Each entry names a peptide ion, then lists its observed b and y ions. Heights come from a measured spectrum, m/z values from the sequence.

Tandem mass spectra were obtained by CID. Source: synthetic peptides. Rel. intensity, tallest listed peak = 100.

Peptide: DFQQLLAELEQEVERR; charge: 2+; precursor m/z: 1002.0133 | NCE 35
mz[331.220] = 3 y2
mz[391.161] = 2 b3
mz[460.263] = 1 y3
mz[519.220] = 2 b4
mz[529.783] = 1 y8^2
mz[559.331] = 2 y4
mz[594.304] = 1 y9^2
mz[629.823] = 1 y10^2
mz[632.304] = 4 b5
mz[686.365] = 2 y11^2
mz[688.374] = 2 y5
mz[745.388] = 4 b6
mz[806.936] = 1 y13^2
mz[816.425] = 10 b7
mz[816.432] = 10 y6
mz[914.957] = 2 b15^2
mz[944.500] = 100 y15^2
mz[945.468] = 11 b8
mz[945.475] = 11 y7
mz[1058.552] = 10 b9
mz[1058.559] = 10 y8
mz[1187.594] = 4 b10
mz[1187.601] = 4 y9
mz[1258.639] = 2 y10
mz[1315.653] = 1 b11
mz[1371.723] = 1 y11
mz[1444.695] = 1 b12
mz[1612.865] = 1 y13
mz[1672.807] = 1 b14
mz[1740.924] = 1 y14
mz[1828.908] = 4 b15

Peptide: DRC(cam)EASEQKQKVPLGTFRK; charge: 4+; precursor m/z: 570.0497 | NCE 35
mz[184.448] = 1 y4^3
mz[241.150] = 1 y6^3
mz[272.135] = 1 b2
mz[273.501] = 1 y7^3
mz[276.169] = 2 y4^2
mz[281.108] = 1 b4^2
mz[303.214] = 3 y2
mz[304.679] = 2 y5^2
mz[306.524] = 2 y8^3
mz[316.626] = 2 b5^2
mz[349.222] = 1 y9^3
mz[360.142] = 3 b6^2
mz[361.221] = 5 y6^2
mz[368.829] = 1 b9^3
mz[409.748] = 57 y7^2
mz[424.664] = 4 b7^2
mz[432.166] = 2 b3
mz[434.607] = 3 y11^3
mz[450.282] = 8 y3
mz[454.214] = 3 b11^3
mz[459.282] = 7 y8^2
mz[477.293] = 12 y12^3
mz[487.237] = 44 b12^3
mz[488.693] = 16 b8^2
mz[520.307] = 15 y13^3
mz[523.329] = 8 y9^2
mz[549.318] = 23 y14^3
mz[551.330] = 22 y4
mz[552.741] = 34 b9^2
mz[557.282] = 16 b14^3
mz[561.209] = 100 b4
mz[572.997] = 1 y15^3
mz[576.290] = 2 b15^3
mz[587.359] = 6 y10^2
mz[608.352] = 50 y5
mz[609.972] = 7 b16^3
mz[616.770] = 6 b10^2
mz[632.246] = 14 b5
mz[651.406] = 17 y11^2
mz[658.995] = 8 b17^3
mz[680.817] = 33 b11^2
mz[715.436] = 8 y12^2
mz[719.278] = 12 b6
mz[721.388] = 51 y18^3
mz[721.436] = 51 y6
mz[730.352] = 53 b12^2
mz[778.878] = 2 b13^2
mz[818.488] = 43 y7
mz[823.473] = 3 y14^2
mz[835.420] = 1 b14^2
mz[848.320] = 17 b7
mz[863.931] = 3 b15^2
mz[914.455] = 2 b16^2
mz[917.557] = 2 y8
mz[976.379] = 7 b8
mz[1003.528] = 1 y17^2
mz[1045.652] = 1 y9
mz[1104.474] = 3 b9
mz[1232.532] = 1 b10

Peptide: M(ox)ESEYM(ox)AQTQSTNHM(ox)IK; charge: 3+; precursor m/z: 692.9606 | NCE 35
mz[204.120] = 1 y3^2
mz[260.197] = 2 y2
mz[277.085] = 8 b2
mz[329.671] = 1 y5^2
mz[364.117] = 3 b3
mz[380.195] = 1 y6^2
mz[407.232] = 1 y3
mz[423.711] = 2 y7^2
mz[487.740] = 3 y8^2
mz[493.160] = 3 b4
mz[538.264] = 10 y9^2
mz[544.291] = 2 y4
mz[602.293] = 5 y10^2
mz[637.812] = 14 y11^2
mz[656.223] = 7 b5
mz[658.334] = 4 y5
mz[711.329] = 11 y12^2
mz[759.382] = 2 y6
mz[792.861] = 26 y13^2
mz[803.259] = 2 b6
mz[835.825] = 1 b14^2
mz[846.414] = 3 y7
mz[857.382] = 28 y14^2
mz[874.296] = 1 b7
mz[900.898] = 100 y15^2
mz[965.419] = 9 y16^2
mz[965.884] = 9 b16^2
mz[974.472] = 2 y8
mz[1002.354] = 1 b8
mz[1075.520] = 2 y9
mz[1103.402] = 1 b9
mz[1203.579] = 1 y10
mz[1231.461] = 1 b10
mz[1274.616] = 1 y11
mz[1419.540] = 1 b12

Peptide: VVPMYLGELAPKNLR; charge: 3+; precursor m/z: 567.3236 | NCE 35
mz[175.119] = 1 y1
mz[199.144] = 6 b2
mz[288.203] = 1 y2
mz[296.197] = 1 b3
mz[314.200] = 1 y5^2
mz[349.719] = 1 y6^2
mz[402.246] = 1 y3
mz[406.261] = 1 y7^2
mz[427.237] = 1 b4
mz[470.782] = 1 y8^2
mz[555.835] = 1 y10^2
mz[590.301] = 1 b5
mz[627.394] = 1 y5
mz[637.367] = 2 y11^2
mz[698.431] = 1 y6
mz[703.385] = 2 b6
mz[706.884] = 1 b13^2
mz[751.413] = 100 y13^2
mz[760.406] = 1 b7
mz[763.426] = 1 b14^2
mz[800.948] = 1 y14^2
mz[811.515] = 1 y7
mz[889.449] = 1 b8
mz[940.557] = 1 y8
mz[1002.533] = 1 b9
mz[1073.570] = 1 b10

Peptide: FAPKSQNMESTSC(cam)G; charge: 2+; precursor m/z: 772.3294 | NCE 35
mz[219.113] = 1 b2
mz[236.070] = 2 y2
mz[316.166] = 1 b3
mz[323.102] = 3 y3
mz[387.201] = 1 b7^2
mz[424.150] = 2 y4
mz[444.261] = 1 b4
mz[452.721] = 1 b8^2
mz[511.182] = 5 y5
mz[517.242] = 1 b9^2
mz[531.293] = 1 b5
mz[560.758] = 1 b10^2
mz[611.282] = 1 b11^2
mz[614.750] = 1 y11^2
mz[640.224] = 4 y6
mz[654.798] = 6 b12^2
mz[659.351] = 3 b6
mz[663.277] = 100 y12^2
mz[698.795] = 1 y13^2
mz[734.813] = 7 b13^2
mz[885.308] = 2 y8
mz[904.435] = 4 b8
mz[1013.366] = 1 y9
mz[1033.477] = 8 b9
mz[1100.398] = 3 y10
mz[1120.509] = 3 b10
mz[1221.557] = 5 b11
mz[1228.493] = 1 y11
mz[1308.589] = 5 b12
mz[1325.546] = 4 y12
mz[1396.583] = 1 y13

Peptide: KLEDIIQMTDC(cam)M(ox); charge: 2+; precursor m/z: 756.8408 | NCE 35
mz[242.186] = 1 b2
mz[326.084] = 17 y2
mz[371.229] = 3 b3
mz[420.745] = 1 b7^2
mz[441.111] = 17 y3
mz[486.256] = 5 b4
mz[486.265] = 5 b8^2
mz[542.159] = 43 y4
mz[594.302] = 6 b10^2
mz[599.340] = 35 b5
mz[673.199] = 57 y5
mz[674.318] = 26 b11^2
mz[712.424] = 100 b6
mz[801.258] = 79 y6
mz[840.483] = 56 b7
mz[914.342] = 34 y7
mz[971.523] = 64 b8
mz[1027.426] = 3 y8
mz[1072.571] = 30 b9
mz[1142.453] = 5 y9
mz[1187.598] = 16 b10
mz[1271.495] = 3 y10
mz[1347.628] = 19 b11
mz[1384.579] = 1 y11

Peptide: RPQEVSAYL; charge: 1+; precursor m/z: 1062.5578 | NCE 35
mz[366.202] = 1 y3
mz[382.220] = 4 b3
mz[453.234] = 1 y4
mz[511.262] = 32 b4
mz[552.303] = 1 y5
mz[610.331] = 8 b5
mz[681.345] = 3 y6
mz[697.363] = 11 b6
mz[768.400] = 21 b7
mz[809.404] = 2 y7
mz[906.457] = 19 y8
mz[931.463] = 100 b8

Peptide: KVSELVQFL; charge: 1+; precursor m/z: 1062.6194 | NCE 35
mz[315.203] = 1 b3
mz[407.229] = 2 y3
mz[444.245] = 3 b4
mz[506.297] = 1 y4
mz[557.329] = 17 b5
mz[619.381] = 1 y5
mz[656.398] = 48 b6
mz[748.424] = 1 y6
mz[784.456] = 46 b7
mz[835.456] = 1 y7
mz[931.525] = 100 b8
mz[934.524] = 1 y8

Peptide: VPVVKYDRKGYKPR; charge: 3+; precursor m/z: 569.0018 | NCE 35
mz[175.119] = 5 y1
mz[197.128] = 5 b2
mz[200.637] = 1 y3^2
mz[262.184] = 1 b5^2
mz[272.172] = 16 y2
mz[282.169] = 1 y4^2
mz[296.197] = 7 b3
mz[310.679] = 1 y5^2
mz[374.727] = 2 y6^2
mz[395.265] = 7 b4
mz[400.267] = 1 y3
mz[401.229] = 1 b7^2
mz[452.777] = 30 y7^2
mz[479.279] = 4 b8^2
mz[510.291] = 5 y8^2
mz[523.360] = 5 b5
mz[543.327] = 7 b9^2
mz[563.330] = 10 y4
mz[591.823] = 18 y9^2
mz[620.352] = 6 y5
mz[653.369] = 1 b11^2
mz[655.870] = 49 y10^2
mz[686.424] = 1 b6
mz[705.404] = 100 y11^2
mz[717.417] = 1 b12^2
mz[748.446] = 4 y6
mz[754.938] = 79 y12^2
mz[765.943] = 3 b13^2
mz[801.451] = 6 b7
mz[803.465] = 33 y13^2
mz[904.548] = 1 y7
mz[957.552] = 1 b8
mz[1085.647] = 1 b9